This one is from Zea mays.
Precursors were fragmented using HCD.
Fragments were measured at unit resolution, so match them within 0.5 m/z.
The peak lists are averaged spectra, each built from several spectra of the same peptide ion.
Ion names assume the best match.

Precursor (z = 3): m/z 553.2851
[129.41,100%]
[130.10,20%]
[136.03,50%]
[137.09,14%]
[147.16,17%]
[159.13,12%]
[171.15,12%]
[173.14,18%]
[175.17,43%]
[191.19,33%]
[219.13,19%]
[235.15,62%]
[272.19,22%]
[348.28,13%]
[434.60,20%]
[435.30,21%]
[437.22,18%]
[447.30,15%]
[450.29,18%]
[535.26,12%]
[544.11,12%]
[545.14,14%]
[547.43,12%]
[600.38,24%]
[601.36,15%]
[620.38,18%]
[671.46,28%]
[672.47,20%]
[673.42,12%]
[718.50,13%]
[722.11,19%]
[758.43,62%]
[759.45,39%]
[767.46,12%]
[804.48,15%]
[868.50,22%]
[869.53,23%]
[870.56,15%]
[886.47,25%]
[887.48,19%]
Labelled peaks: y1-NH3 130.10, imm(Y) 136.03, y1 147.16, b4 450.29, p-H2O(3+) 547.43, y4 620.38, y11(2+) 722.11, y5 767.46, y6 868.50
Leading candidate: SKPHLVQTFM[Oxidation]YYK
Confidence: 99%
PTMs: oxidation on M10 | Chemical formula: C78H116N18O20S | Matched intensity: 20% | Cleavages seen: 6 of 12 | Order not fixed by the main ion series: S1-K2, P3-H4, L5-Q7, M10-Y12